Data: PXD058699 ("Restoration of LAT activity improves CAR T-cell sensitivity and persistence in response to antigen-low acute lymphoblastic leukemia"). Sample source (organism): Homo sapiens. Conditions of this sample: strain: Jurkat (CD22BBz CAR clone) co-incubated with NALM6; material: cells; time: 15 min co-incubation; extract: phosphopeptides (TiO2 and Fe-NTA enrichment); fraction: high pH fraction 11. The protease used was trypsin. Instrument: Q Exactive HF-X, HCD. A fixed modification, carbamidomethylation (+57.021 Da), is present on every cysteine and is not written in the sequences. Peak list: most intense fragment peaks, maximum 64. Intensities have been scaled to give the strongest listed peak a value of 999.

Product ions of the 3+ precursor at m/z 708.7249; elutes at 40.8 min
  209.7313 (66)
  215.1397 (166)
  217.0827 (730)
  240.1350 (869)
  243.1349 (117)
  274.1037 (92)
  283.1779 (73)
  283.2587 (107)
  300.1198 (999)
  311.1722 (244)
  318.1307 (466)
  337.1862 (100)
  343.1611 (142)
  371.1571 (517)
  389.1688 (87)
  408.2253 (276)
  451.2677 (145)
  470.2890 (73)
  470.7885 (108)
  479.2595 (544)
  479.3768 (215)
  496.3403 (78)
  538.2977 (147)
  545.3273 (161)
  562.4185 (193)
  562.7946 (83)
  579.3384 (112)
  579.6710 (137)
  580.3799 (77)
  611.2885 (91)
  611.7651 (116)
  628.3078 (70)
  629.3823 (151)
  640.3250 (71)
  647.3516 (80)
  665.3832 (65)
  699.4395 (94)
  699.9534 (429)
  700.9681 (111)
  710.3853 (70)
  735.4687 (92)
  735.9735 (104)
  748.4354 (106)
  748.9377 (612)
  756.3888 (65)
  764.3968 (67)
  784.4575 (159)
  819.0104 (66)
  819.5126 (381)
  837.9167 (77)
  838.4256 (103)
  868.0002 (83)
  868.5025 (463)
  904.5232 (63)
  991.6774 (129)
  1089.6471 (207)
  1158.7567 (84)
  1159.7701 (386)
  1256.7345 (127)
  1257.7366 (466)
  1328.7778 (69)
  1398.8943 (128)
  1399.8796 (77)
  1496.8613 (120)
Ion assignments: 217.0827 is b2 | 240.1350 is int APA | 283.2587 is y2 | 300.1198 is b3-H2O | 311.1722 is int APAA | 318.1307 is b3 | 337.1862 is int PAAP | 371.1571 is b4-H2O | 389.1688 is b4 | 408.2253 is int PAAPA | 479.2595 is int PAAPAA | 479.3768 is y4 | 496.3403 is y9-H3PO4²⁺ | 545.3273 is y9²⁺ | 562.4185 is y5-H3PO4 | 580.3799 is y11-H3PO4²⁺ | 699.9534 is y14-H3PO4²⁺ | 735.4687 is y15-H3PO4²⁺ | 735.9735 is y15-H3PO4²⁺ isotope | 748.9377 is y14²⁺ | 784.4575 is y15²⁺ | 819.5126 is y17-H3PO4²⁺ | 868.5025 is y17²⁺ | 904.5232 is y7-NH3 | 991.6774 is y9-H3PO4 | 1089.6471 is y9 | 1159.7701 is y11-H3PO4 | 1257.7366 is y11 | 1328.7778 is y12 | 1398.8943 is y14-H3PO4 | 1496.8613 is y14
ID: SETAPAAPAAPAPAEK(+4.03)T(+79.97)PVK(+4.03)K(+4.03), probability 99%
Chemical formula: C90H139[2H]12N24O32P
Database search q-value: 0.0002
Protein: Histone H1.4 (H1-4, P10412)
Species: Homo sapiens
Order taken from the database: S1-E2, P5-A6, P8-A9, P11-A12, P13-T17, P18-V19